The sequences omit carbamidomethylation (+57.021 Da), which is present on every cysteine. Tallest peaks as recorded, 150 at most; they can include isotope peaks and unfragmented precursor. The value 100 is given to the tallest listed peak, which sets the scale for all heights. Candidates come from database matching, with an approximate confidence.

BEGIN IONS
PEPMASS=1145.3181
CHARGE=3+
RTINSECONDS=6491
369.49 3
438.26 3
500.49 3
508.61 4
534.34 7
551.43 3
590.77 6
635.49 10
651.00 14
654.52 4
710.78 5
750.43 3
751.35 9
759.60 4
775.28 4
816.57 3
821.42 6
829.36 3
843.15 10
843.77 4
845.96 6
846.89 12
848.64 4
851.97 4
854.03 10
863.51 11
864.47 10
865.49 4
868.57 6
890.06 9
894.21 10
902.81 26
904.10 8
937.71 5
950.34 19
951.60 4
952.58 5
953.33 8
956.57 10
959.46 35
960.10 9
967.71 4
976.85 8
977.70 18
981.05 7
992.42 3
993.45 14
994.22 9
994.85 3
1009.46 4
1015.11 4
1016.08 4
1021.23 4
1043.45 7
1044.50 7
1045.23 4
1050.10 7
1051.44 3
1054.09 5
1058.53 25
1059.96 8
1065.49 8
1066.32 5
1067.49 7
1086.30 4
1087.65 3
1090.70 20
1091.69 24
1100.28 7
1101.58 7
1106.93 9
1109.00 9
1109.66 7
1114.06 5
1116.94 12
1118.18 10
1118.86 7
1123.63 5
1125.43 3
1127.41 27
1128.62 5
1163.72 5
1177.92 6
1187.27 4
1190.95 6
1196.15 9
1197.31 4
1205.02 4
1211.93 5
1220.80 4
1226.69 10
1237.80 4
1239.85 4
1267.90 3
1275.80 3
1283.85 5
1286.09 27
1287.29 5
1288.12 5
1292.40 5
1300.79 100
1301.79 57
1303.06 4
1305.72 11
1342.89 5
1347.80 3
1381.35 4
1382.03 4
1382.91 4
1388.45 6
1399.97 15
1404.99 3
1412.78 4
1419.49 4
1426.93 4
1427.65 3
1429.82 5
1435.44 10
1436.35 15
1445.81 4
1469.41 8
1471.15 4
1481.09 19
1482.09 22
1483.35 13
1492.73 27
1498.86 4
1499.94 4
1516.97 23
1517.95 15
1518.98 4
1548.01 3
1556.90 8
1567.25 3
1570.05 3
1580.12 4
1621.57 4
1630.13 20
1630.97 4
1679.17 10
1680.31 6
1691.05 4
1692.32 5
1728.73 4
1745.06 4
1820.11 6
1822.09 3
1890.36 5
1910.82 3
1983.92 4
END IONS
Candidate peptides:
1) TLADLTLLDSPIKVPLLLSEPIN[Deamidated]IIDALEM[Oxidation]R (low)
2) TLADLTLLDSPIKVPLLLSEPINIIDALEM[Oxidation]R selected as M+1 (very low)
The extra dalton could be deamidation or an isotope peak.
Peaks accounted for, assuming the first: y(5) (635.49), y(6) (750.43), y(7) (863.51), y(8) (976.85), y(9) (1091.69), y(17)++ (977.70), y(21)++ (1196.15), y(22)++ (1239.85), b(9) (956.57), b(13) (1382.03), b(14) (1481.09), b(16) (1691.05), b(17)++ (902.81), b(18)++ (959.46), b(28)++ (1492.73), b(29)++ (1556.90), y(11)-H2O (1283.85), b(18)-H2O++ (950.34), b(20)-H2O++ (1058.53), b(21)-H2O++ (1106.93), b(13) M+1 (1382.91)

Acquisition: The sample was obtained from Homo sapiens. The study asks which serum proteins travel with IgA1 in circulating immune complexes in IgA nephropathy. Serum IgA1 from patients and healthy controls was purified and separated by size exclusion chromatography into three molecular forms: immune complexes, polymeric IgA1 and monomeric IgA1. Each form was proteolytically digested and its proteome profiled by LC-MS. Recorded for this sample: material: blood serum. The proteins were cleaved with trypsin. The mass spectrometer was LTQ Orbitrap Velos. The fragment scans are low resolution (about ±0.5 m/z).